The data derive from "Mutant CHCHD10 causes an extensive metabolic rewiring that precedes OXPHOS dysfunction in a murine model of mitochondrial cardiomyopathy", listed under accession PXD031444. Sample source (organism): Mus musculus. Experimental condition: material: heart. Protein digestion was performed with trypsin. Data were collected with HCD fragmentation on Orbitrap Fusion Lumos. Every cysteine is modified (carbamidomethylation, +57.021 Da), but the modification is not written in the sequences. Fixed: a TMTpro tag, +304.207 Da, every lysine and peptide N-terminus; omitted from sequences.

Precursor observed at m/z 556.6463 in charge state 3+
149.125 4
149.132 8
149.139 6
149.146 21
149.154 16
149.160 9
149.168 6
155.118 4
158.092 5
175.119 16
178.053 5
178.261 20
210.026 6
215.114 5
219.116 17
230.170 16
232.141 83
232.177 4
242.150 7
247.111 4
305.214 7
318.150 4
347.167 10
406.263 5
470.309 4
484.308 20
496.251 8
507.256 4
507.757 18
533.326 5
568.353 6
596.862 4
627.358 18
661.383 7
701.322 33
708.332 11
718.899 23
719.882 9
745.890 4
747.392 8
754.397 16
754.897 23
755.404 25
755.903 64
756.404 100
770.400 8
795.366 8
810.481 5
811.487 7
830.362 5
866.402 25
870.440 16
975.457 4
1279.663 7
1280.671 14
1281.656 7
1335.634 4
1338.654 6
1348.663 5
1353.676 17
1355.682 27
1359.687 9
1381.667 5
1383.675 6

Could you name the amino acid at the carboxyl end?
R = arginine.

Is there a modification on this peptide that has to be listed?
Yes, list deamidation on N8.

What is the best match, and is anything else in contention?
1. TKEPAGEN[Deamidated]GR - 0.99

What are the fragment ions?
158.09 is y1-NH3, 175.12 is y1, 215.11 is y2-NH3, 232.14 is y2, 305.21 is intact tag, 347.17 is y3, 406.26 is b1, 484.31 is b3++, 568.35 is b5++, 596.86 is b6++, 661.38 is b7++, 701.32 is y7, 718.90 is b8++, 830.36 is y8

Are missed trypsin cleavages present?
1, C-terminal to K2.